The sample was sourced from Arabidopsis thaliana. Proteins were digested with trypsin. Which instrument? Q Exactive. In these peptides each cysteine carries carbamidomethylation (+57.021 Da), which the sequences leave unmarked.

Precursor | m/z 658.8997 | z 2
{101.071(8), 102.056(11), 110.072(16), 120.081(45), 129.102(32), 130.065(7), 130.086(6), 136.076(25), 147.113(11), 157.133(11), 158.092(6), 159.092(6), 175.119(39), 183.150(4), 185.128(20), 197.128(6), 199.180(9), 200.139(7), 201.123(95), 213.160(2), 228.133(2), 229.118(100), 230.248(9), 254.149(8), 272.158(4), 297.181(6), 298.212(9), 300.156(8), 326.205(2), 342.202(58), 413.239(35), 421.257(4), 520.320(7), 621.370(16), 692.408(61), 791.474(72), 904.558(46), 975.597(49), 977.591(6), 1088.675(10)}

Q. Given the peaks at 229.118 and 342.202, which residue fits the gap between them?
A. A gap of 113.084 fits leucine or isoleucine (L/I), residue mass 113.084.

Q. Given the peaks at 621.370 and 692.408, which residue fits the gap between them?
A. The gap is 71.038, which matches alanine (A), residue mass 71.037.

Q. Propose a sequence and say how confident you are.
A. DLLALVATVVFR, almost certain

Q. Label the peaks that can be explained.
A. 120.081 is imm. F | 157.133 is int(LA-CO) | 158.092 is y1-NH3 | 175.119 is y1 | 185.128 is int(LA) | 201.123 is a2 | 213.160 is int(LV) | 229.118 is b2 | 254.149 is int(VAT-H2O) | 272.158 is int(VAT) | 298.212 is int(LLA) | 342.202 is b3 | 413.239 is b4 | 421.257 is y3 | 520.320 is y4 | 621.370 is y5 | 692.408 is y6 | 791.474 is y7 | 904.558 is y8 | 975.597 is y9 | 977.591 is b10-H2O | 1088.675 is y10